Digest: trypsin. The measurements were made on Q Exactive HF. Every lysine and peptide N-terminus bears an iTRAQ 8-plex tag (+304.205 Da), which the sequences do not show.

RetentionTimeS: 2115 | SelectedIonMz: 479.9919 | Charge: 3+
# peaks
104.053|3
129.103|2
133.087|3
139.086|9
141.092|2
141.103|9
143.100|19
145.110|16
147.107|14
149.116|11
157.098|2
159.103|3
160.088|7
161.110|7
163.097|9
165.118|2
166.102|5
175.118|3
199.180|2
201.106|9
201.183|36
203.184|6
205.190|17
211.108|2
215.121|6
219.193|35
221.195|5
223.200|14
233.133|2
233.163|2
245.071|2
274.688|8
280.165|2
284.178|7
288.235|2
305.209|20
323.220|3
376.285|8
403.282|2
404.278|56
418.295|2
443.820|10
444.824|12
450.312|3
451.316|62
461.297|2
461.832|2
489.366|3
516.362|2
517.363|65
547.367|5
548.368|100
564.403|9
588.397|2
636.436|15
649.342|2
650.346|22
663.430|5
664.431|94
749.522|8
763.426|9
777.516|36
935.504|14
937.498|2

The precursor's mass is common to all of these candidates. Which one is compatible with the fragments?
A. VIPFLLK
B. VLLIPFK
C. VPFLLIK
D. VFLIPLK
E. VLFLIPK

E: VLFLIPK.

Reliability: 99%
Explained peaks: y1 (451.316); y2 (548.368); y2^2 (274.688); b1 (404.278); b2 (517.363); b3 (664.431); b4 (777.516); a1 (376.285); a2 (489.366); a3 (636.436); a4 (749.522); tag ion (305.209)